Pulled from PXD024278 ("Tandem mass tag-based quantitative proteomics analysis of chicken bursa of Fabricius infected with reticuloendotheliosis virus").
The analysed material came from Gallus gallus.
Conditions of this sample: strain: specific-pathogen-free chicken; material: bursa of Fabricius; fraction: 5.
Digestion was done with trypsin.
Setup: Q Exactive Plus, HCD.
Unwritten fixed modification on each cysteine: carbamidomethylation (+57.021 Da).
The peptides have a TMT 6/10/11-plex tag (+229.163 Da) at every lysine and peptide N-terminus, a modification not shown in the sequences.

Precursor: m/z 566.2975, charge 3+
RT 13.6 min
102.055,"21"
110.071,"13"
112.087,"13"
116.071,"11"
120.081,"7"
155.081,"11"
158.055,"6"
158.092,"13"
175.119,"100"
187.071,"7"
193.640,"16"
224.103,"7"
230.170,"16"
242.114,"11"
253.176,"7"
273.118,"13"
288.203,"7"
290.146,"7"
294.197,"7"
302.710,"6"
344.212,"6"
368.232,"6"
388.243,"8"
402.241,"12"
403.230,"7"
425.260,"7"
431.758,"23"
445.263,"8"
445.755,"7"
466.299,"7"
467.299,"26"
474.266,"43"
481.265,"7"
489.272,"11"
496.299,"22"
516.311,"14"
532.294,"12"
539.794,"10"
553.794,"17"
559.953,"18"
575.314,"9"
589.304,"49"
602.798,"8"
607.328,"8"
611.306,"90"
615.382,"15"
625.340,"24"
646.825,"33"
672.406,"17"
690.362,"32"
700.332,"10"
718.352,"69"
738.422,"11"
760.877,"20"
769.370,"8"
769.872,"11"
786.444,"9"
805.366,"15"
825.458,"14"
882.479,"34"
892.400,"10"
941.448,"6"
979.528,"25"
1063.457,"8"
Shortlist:
- NTSGEPGSLEAHIR, probability 99%
Modified residues: only the fixed ones | Molecular formula: C68[13C]4H118N21[15N]O25 | Precursor error: -2.1 ppm | Bonds covered: 12 of 13 | Precursor neutral mass: 1695.871 Da
Ion assignments: 102.06 (Imm-E), 110.07 (Imm-H), 112.09 (Imm-R-NH3), 158.09 (y1-NH3), 175.12 (y1), 224.10 (int. PGS-H2O), 230.17 (whole tag), 242.11 (int. PGS), 288.20 (y2), 344.21 (b1), 425.26 (y3), 445.26 (b2), 481.27 (y9-H2O++), 496.30 (y4), 532.29 (b3), 607.33 (y5-H2O), 625.34 (y5), 690.36 (a5), 718.35 (b5), 738.42 (y6), 825.46 (y7), 882.48 (y8), 941.45 (b8-H2O), 979.53 (y9)